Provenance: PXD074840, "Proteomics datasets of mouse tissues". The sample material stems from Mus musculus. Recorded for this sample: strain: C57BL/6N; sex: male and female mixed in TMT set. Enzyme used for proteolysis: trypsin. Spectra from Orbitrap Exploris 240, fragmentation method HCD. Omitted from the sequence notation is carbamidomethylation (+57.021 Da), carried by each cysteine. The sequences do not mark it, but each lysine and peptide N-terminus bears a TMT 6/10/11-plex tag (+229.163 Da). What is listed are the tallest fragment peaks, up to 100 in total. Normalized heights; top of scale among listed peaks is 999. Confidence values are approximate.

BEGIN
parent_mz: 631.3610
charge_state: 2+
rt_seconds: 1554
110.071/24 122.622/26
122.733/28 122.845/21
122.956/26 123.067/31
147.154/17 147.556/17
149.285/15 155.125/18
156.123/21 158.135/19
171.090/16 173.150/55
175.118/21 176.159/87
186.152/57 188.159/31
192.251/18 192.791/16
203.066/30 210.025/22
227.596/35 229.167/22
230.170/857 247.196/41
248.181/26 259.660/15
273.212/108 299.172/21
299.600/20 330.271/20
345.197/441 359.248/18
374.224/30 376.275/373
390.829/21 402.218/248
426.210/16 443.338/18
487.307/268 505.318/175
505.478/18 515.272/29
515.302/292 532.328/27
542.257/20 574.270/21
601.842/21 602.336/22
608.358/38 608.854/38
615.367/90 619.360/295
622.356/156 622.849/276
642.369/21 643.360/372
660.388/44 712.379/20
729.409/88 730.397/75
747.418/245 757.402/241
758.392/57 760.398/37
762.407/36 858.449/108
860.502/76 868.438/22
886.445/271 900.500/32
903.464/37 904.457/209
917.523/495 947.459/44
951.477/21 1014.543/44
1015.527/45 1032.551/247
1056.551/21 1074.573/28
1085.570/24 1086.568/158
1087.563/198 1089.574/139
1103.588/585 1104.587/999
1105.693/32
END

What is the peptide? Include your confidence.
1. DGLQNEK (high, 99%)

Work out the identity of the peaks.
y1 = 376.275; y2 = 505.318; y3 = 619.360; y4 = 747.418; y5 = 860.502; y6 = 917.523; b1 = 345.197; b2 = 402.218; b3 = 515.302; b4 = 643.360; b5 = 757.402; b6 = 886.445; y1-NH3 = 359.248; y3-NH3 = 602.336; y4-H2O = 729.409; y4-NH3 = 730.397; y6-NH3 = 900.500; b6-H2O = 868.438; a2 = 374.224; a3 = 487.307; a4 = 615.367; a6 = 858.449; p-H2O 2+ = 622.356; p-NH3 2+ = 622.849; internal-GLQ = 299.172; intact tag = 230.170

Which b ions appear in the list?
b1, b2, b3, b4, b5 and b6.

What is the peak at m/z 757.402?
The peak at m/z 757.402 comes from b5, that is, the first 5 residues (DGLQN), charge 1+.

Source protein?
3-hydroxy-3-methylglutaryl-CoA lyase, cytoplasmic (Hmgcll1, Q8JZS7), residues 57 to 63; the same sequence is also encoded elsewhere (other genes: 1).

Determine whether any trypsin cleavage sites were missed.
None were missed.